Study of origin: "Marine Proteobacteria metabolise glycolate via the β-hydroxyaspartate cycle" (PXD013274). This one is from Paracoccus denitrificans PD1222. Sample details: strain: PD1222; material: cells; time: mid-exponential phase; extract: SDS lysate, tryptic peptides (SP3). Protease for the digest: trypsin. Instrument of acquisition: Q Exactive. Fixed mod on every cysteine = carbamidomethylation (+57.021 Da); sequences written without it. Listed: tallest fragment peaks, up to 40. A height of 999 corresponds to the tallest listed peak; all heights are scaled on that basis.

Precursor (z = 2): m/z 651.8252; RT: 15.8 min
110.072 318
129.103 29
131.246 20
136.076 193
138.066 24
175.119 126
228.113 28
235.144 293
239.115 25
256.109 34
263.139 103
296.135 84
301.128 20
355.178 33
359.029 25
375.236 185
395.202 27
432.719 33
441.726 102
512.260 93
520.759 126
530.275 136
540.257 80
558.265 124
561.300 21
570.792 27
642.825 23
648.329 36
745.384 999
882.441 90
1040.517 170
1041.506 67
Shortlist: {"YVGTHPSADVTR": "99%"}
Modified residues: none; Elemental formula: C56H87N17O19; Precursor error: -0.4 ppm; Backbone bonds with an ion: 7 of 11; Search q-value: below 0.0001; Stretches of unproven order: Y1-V2, G3-T4, A8-D9, V10-T11
Assignments:
110.072 318 immonium H
129.103 29 ?
131.246 20 ?
136.076 193 immonium Y
138.066 24 ?
175.119 126 y1
228.113 28 ?
235.144 293 a2
239.115 25 internal TH
256.109 34 ?
263.139 103 b2
296.135 84 internal GTH
301.128 20 ?
355.178 33 ?
359.029 25 ?
375.236 185 y3
395.202 27 internal VGTH
432.719 33 y8-H2O++
441.726 102 y8++
512.260 93 ?
520.759 126 y10++
530.275 136 a5
540.257 80 b5-H2O
558.265 124 b5
561.300 21 y5
570.792 27 ?
642.825 23 precursor-H2O++
648.329 36 y6
745.384 999 y7
882.441 90 y8
1040.517 170 y10
1041.506 67 ?